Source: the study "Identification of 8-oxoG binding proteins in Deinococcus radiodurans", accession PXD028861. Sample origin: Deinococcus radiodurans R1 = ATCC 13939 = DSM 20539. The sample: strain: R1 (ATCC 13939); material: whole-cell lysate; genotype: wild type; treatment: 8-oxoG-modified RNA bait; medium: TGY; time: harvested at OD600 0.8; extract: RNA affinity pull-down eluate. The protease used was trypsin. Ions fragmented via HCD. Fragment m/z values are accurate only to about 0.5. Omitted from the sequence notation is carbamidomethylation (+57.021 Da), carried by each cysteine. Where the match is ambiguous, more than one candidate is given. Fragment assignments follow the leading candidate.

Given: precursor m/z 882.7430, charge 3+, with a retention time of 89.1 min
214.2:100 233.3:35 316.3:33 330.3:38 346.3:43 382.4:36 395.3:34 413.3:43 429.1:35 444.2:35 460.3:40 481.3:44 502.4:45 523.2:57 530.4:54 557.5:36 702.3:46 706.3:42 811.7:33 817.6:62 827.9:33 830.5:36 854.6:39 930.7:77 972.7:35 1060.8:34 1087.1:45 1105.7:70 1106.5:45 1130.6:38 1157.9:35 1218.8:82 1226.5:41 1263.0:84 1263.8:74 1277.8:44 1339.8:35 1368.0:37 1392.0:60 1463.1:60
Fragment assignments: b6 at 702.3; b8 at 930.7; y19 2+ at 1087.1; y9 at 1105.7; y9 M+1 at 1106.5; b10 at 1130.6; y10 at 1218.8
Ranking:
#1 SDDRLDVEEAAQVLDEDHYGLEK (90%)
Error: -0.8 ppm; Matched intensity: 21%; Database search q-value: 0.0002; From protein: Lon protease (lon, Q9RXG4); Protein positions: 306-328; Taxon: Deinococcus radiodurans; Precursor neutral mass: 2645.207 Da